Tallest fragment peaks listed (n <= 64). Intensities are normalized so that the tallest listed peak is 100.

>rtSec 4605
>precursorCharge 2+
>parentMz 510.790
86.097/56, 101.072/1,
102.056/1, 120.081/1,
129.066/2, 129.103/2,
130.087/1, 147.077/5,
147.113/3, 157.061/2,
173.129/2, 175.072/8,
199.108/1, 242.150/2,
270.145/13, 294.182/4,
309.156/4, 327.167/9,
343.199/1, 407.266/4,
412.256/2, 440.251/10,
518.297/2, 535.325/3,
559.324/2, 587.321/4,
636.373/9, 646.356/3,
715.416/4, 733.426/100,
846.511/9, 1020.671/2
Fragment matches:
147.11  y1 +K
294.18  y2 +F
407.27  y3 +L
535.33  y4 +Q
636.37  y5 +T
733.43  y6 +P
846.51  y7 +L
175.07  b2 +SS
129.10  y1-H2O
130.09  y1-NH3
518.30  y4-NH3
715.42  y6-H2O
157.06  b2-H2O
270.15  b3-H2O
147.08  a2
199.11  internal PT
242.15  internal QL
309.16  internal PTQ-H2O
327.17  internal PTQ
343.20  internal TQL
440.25  internal LPTQ
587.32  internal PTQLF
86.10  immonium L/I
101.07  immonium Q
120.08  immonium F
Peptide: SSLPTQLFK (confidence 99%)
Mods: none
Chemical formula: C47H77N11O14
Theoretical neutral mass: 1019.5651 Da
Matched intensity: 95%
Bonds covered: 7 of 8
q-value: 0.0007
From protein: Insulin-like growth factor 1 (IGF1, P05019)
Organism: Homo sapiens

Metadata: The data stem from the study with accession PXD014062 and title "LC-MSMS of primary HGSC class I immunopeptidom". The sample was sourced from Homo sapiens. The sample: material: ovarian tumor tissue; clinical group: high-grade serous ovarian carcinoma; extract: MHC class I immunoprecipitated peptides (W6/32). Prep note: protease digestion skipped. The instrument in this experiment was Q Exactive HF.